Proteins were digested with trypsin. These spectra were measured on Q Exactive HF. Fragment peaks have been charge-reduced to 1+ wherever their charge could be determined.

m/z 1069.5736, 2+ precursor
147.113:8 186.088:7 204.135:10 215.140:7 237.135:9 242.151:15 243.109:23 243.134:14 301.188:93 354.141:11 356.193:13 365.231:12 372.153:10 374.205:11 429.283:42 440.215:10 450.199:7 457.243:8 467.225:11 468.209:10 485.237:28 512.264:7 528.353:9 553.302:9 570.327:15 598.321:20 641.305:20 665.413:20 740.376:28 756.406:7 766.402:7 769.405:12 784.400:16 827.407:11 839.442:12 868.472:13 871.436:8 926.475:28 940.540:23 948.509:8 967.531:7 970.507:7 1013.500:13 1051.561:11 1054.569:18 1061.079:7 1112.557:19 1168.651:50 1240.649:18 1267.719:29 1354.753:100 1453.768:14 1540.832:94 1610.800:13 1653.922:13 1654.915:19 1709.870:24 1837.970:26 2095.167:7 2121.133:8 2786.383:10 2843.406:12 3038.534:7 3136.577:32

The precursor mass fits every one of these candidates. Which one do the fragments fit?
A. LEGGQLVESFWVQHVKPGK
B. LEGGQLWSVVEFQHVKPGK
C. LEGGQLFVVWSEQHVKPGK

Best fit: B
b and y ions that find a matching peak: 15 for A, 22 for B and 15 for C.

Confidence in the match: firm, 99%
Labelled peaks: 147.113 (y1), 204.135 (y2), 301.188 (y3), 429.283 (y4), 528.353 (y5), 665.413 (y6), 940.540 (y8), 1168.651 (y10), 1267.719 (y11), 1354.753 (y12), 1540.832 (y13), 1653.922 (y14), 948.509 (y17^2), 243.134 (b2), 485.237 (b5), 598.321 (b6), 784.400 (b7), 871.436 (b8), 970.507 (b9), 1610.800 (b14), 1709.870 (b15), 1837.970 (b16), 467.225 (b5-H2O), 468.209 (b5-NH3), 1051.561 (b10-H2O), 215.140 (a2), 457.243 (a5), 570.327 (a6), 756.406 (a7), 186.088 (internal GQ), 237.135 (internal HV), 242.151 (internal QL), 243.109 (internal GGQ), 356.193 (internal GGQL), 365.231 (internal HVK), 372.153 (internal EGGQ), 512.264 (internal FQHV), 1654.915 (y14 isotope)